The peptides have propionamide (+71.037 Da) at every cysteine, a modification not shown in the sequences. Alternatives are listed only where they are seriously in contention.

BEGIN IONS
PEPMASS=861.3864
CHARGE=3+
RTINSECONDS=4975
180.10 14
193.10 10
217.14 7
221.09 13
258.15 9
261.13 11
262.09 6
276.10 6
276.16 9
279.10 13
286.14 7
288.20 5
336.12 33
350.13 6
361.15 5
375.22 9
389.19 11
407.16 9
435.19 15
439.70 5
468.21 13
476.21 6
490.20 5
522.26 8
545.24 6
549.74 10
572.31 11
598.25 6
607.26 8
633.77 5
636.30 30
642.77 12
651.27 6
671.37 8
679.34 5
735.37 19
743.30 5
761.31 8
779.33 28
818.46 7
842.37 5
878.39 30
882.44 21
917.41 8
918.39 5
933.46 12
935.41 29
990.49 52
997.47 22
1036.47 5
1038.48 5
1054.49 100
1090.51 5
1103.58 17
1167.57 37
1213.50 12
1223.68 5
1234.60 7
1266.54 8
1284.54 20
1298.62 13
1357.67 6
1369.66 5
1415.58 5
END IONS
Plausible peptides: {"IM[Oxidation]QSSSEVGYDAMLGDFVNM[Oxidation]VEK": "confident"}
Mods: oxidation on M2 and oxidation on M20
Elemental formula: C109H172N26O40S3
Share of listed intensity explained: 82%
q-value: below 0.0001
Taxon: Bos taurus
Precursor neutral mass: 2581.137 Da
Annotated peaks: {"internal GY-CO": 193.10, "internal GY": 221.09, "y2-H2O": 258.15, "b2": 261.13, "internal NM[Oxidation]": 262.09, "internal M[Oxidation]Q": 276.10, "y2": 276.16, "internal YD": 279.10, "internal EVG": 286.14, "internal GYD": 336.12, "internal YDA": 350.13, "internal VNM[Oxidation]": 361.15, "y3": 375.22, "b3": 389.19, "internal GYDA": 407.16, "internal VGYD": 435.19, "internal DFVN": 476.21, "y4": 522.26, "b5-H2O": 545.24, "y5-CH4SO": 572.31, "y5": 636.30, "y6-CH4SO": 671.37, "y6": 735.37, "b7-H2O": 761.31, "b7": 779.33, "b8": 878.39, "y7": 882.44, "b9-H2O": 917.41, "b9-NH3": 918.39, "y8-CH4SO": 933.46, "b9": 935.41, "y9-CH4SO": 990.49, "y8": 997.47, "y9": 1054.49, "y10-CH4SO": 1103.58, "y10": 1167.57, "b11": 1213.50, "b12-H2O": 1266.54, "b12": 1284.54, "y11": 1298.62, "y12": 1369.66, "b13": 1415.58}

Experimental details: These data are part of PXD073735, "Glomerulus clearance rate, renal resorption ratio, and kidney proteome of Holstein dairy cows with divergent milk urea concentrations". This one is from Bos taurus. Conditions of this sample: strain: German Holstein; material: kidney cortex and medulla; medium: total mixed ration, 15% crude protein. The proteins had been digested by trypsin. Analysis was carried out on Q Exactive HF.